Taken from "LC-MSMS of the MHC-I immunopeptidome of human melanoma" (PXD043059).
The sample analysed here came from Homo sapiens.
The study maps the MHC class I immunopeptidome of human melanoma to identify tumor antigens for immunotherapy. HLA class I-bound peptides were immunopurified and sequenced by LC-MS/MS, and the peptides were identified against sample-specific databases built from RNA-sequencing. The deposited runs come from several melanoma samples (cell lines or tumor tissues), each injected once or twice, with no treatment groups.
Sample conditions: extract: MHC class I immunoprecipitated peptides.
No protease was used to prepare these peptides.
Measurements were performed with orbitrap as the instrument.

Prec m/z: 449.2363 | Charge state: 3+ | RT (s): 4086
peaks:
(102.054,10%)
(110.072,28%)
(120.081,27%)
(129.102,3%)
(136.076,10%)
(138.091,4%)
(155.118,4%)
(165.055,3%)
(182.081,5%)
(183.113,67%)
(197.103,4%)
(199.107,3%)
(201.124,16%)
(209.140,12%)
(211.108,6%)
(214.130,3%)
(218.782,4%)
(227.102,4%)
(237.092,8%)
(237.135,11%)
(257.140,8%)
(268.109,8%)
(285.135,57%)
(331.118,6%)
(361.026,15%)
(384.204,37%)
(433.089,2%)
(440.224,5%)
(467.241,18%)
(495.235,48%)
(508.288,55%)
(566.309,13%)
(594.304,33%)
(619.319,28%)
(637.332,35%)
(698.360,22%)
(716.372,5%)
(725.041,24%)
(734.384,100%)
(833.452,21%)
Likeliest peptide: EVFHVPEGRIY (0.99)
Chemical formula: C63H92N16O17; Mass error: +3.3 ppm; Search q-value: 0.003; Species: Homo sapiens; Precursor neutral mass: 1344.687 Da; Residues whose order the peaks leave open: E1-H4, G8-I10
Fragment annotation:
102.054  a1
110.072  immonium H
120.081  immonium F
136.076  immonium Y
182.081  y1
199.107  internal PE-CO
201.124  a2
209.140  internal HV-CO
211.108  b2-H2O
214.130  internal GR
227.102  internal PE
237.135  internal HV
257.140  internal FH-CO
285.135  internal FH
384.204  internal VFH
440.224  internal PEGR
495.235  b4-H2O
508.288  y4
594.304  b5-H2O
619.319  y5-H2O
637.332  y5
716.372  y6-H2O
734.384  y6
833.452  y7